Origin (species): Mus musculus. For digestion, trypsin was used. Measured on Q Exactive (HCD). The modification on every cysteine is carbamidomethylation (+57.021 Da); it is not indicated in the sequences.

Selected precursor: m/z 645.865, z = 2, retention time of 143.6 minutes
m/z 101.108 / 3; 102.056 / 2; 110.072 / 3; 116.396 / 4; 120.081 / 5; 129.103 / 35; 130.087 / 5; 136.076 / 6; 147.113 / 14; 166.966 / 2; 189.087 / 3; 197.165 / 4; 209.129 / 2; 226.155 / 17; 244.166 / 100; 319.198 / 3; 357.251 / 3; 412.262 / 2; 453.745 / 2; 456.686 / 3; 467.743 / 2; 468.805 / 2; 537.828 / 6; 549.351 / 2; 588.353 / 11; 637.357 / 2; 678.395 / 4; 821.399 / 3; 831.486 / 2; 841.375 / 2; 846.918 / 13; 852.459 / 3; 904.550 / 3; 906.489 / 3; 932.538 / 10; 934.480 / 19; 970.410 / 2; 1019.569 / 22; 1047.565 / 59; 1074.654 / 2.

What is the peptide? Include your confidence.
DTPFRGFLIPK - confident, 99%

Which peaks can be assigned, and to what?
244.166 y2
1047.565 b9
129.103 y1-H2O
1019.569 a9
934.480 b8
226.155 y2-H2O
147.113 y1
588.353 y10++
537.828 y9++
120.081 imm(F)
130.087 y1-NH3
101.108 imm(K)
821.399 b7
906.489 a8
189.087 a2
357.251 y3
467.743 b8++
637.357 prec-NH3++
1074.654 y9

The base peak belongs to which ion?
The ion y2 accounts for m/z 244.166: the last 2 residues (PK), charge 1+.